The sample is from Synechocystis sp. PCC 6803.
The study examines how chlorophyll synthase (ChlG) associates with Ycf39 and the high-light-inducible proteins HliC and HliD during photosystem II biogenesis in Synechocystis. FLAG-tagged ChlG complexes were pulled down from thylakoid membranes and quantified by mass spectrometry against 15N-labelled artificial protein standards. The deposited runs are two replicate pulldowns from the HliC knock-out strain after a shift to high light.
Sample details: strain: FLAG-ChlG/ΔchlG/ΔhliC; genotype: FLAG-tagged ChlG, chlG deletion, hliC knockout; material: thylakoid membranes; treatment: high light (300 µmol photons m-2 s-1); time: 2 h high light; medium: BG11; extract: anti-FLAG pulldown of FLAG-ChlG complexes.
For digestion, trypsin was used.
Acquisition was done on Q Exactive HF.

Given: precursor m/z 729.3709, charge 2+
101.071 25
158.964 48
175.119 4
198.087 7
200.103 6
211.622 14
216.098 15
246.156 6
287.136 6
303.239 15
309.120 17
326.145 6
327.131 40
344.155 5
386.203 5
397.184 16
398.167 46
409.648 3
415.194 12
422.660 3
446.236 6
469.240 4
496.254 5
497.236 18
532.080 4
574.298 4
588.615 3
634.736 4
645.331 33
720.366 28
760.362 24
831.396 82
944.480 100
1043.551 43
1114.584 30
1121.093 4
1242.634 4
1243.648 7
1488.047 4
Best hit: QSQAVIADAQAEAR
ID confidence: 0.99
Modifications: none
Theoretical neutral mass: 1456.7270 Da
Mass error: +0.2 ppm
Bonds covered: 11 of 13
Taxon: Synechocystis sp.
Observed mass: 1456.727 Da
Order taken from the database: Q1-S2, A11-E12
What each peak is: a1 101.071, y1 175.119, b2-H2O 198.087, internal QA 200.103, b2 216.098, y2 246.156, internal SQA 287.136, b3-H2O 326.145, b3-NH3 327.131, b3 344.155, internal SQAV 386.203, b4-H2O 397.184, b4-NH3 398.167, b4 415.194, y4 446.236, b5-H2O 496.254, b5-NH3 497.236, y5 574.298, y6 645.331, p-H2O++ 720.366, y7 760.362, y8 831.396, y9 944.480, y10 1043.551, y11 1114.584, y12 1242.634